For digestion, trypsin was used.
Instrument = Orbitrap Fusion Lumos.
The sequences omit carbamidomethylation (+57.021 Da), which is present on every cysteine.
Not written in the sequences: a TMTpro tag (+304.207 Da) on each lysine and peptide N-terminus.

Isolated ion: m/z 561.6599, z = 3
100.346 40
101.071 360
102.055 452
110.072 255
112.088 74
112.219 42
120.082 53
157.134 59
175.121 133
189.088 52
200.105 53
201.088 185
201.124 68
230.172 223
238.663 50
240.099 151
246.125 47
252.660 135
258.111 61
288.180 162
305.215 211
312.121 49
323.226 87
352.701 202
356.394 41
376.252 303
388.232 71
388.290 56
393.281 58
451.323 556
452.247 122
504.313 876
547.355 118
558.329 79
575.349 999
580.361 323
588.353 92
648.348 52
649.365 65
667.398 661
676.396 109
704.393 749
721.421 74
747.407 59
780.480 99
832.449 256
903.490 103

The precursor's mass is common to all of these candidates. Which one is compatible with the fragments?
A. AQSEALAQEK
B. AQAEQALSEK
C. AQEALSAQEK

Answer: B
The b and y ions that match come to 4 for A, 10 for B and 5 for C.

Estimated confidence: secure, 99%
Peak identities: immonium Q (101.071), immonium E (102.055), int. QA (200.105), int. AE (201.088), int. LS (201.124), int. EQ-H2O (240.099), int. EQ (258.111), tag ion (305.215), b1 (376.252), y1 (451.323), b2 (504.313), a3 (547.355), b3-NH3 (558.329), b3 (575.349), y2 (580.361), y3 (667.398), a4 (676.396), b4 (704.393), y4 (780.480), b5 (832.449), b6 (903.490)